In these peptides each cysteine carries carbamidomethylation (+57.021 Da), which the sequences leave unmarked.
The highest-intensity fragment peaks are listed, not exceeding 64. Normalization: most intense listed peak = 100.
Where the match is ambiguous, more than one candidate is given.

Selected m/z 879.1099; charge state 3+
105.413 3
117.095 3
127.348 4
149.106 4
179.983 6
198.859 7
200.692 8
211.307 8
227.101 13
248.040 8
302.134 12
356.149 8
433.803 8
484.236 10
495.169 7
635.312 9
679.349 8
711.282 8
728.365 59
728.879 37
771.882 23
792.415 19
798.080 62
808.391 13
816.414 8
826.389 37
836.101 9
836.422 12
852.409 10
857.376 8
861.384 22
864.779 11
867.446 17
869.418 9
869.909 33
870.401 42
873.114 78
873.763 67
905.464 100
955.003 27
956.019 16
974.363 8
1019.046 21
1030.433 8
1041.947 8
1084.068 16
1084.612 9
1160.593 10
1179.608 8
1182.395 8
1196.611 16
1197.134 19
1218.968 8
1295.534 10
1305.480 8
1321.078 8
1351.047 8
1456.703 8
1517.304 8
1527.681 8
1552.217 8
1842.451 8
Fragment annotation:
internal PEEK	484.24
y12^2+	728.37
y13^2+	792.42
y20^3+	798.08
b7	826.39
y15^2+	905.46
y16^2+	955.00
y17^2+	1019.05
y20^2+	1196.61
Best hit: ENPEEKVPEKPPTPKESPHFYR
How sure: 0.90
Next best: nothing close
Error: +0.0 ppm; Matched intensity: 33%

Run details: Sample conditions: run type: standard. The technique used to fragment the peptides was HCD. Material: synthetic peptides.